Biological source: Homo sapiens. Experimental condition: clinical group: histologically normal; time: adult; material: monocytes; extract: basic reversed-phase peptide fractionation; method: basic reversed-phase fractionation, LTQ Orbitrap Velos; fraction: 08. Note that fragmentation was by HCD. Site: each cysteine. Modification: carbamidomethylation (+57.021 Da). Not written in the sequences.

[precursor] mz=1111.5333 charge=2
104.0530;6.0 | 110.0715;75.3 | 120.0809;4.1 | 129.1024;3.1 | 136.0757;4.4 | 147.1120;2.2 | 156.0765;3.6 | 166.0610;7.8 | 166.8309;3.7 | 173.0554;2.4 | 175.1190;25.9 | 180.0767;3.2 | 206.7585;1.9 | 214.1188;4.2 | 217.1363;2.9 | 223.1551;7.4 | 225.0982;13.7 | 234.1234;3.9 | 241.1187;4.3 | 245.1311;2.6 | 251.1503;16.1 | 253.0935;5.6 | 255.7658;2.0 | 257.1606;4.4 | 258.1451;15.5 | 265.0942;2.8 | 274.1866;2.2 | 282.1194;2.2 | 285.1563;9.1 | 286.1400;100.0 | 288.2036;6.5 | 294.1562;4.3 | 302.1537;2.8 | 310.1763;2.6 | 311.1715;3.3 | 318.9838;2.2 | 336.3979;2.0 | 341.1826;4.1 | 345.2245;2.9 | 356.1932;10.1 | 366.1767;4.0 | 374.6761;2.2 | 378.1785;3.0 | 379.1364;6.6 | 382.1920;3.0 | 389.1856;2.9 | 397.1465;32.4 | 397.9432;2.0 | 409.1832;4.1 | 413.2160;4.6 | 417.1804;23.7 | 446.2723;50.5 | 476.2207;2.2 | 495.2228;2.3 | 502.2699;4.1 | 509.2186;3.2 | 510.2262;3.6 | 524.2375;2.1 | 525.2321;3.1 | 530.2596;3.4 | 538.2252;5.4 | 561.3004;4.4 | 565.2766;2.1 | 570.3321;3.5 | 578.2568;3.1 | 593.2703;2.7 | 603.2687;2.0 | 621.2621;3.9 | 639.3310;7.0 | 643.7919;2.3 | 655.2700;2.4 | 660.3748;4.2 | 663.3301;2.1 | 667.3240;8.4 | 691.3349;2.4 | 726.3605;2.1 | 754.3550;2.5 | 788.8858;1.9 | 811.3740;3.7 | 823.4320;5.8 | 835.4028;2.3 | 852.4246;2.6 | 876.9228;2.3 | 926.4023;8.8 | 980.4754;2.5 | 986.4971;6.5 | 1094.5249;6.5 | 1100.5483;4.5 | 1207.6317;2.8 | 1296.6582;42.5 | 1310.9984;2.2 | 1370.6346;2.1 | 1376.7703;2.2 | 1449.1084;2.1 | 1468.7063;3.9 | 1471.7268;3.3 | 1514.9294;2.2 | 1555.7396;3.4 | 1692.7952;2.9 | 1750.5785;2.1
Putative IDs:
#1 DGLMIHSGDPVNYYVDTAVR	99%
Theoretical neutral mass: 2221.0474 Da; Precursor error: +2.1 ppm; Explained intensity: 71%; Backbone bonds with an ion: 15 of 19; From protein: Small ribosomal subunit protein uS3 (RPS3, P23396)
Annotation:
m/z 175.1190: y1
m/z 274.1866: y2
m/z 345.2245: y3
m/z 446.2723: y4
m/z 561.3004: y5
m/z 823.4320: y7
m/z 986.4971: y8
m/z 1296.6582: y11
m/z 1468.7063: y13
m/z 1555.7396: y14
m/z 1692.7952: y15
m/z 173.0554: b2
m/z 286.1400: b3
m/z 417.1804: b4
m/z 530.2596: b5
m/z 667.3240: b6
m/z 754.3550: b7
m/z 811.3740: b8
m/z 926.4023: b9
m/z 257.1606: y2-NH3
m/z 258.1451: a3
m/z 389.1856: a4
m/z 502.2699: a5
m/z 639.3310: a6
m/z 726.3605: a7
m/z 214.1188: internal VN
m/z 217.1363: internal LM-CO
m/z 223.1551: internal IH-CO
m/z 225.0982: internal HS
m/z 245.1311: internal LM
m/z 251.1503: internal IH
m/z 282.1194: internal HSG
m/z 302.1537: internal GLM
m/z 311.1715: internal PVN
m/z 382.1920: internal MIH
m/z 397.1465: internal HSGD
m/z 104.0530: immonium M
m/z 110.0715: immonium H
m/z 136.0757: immonium Y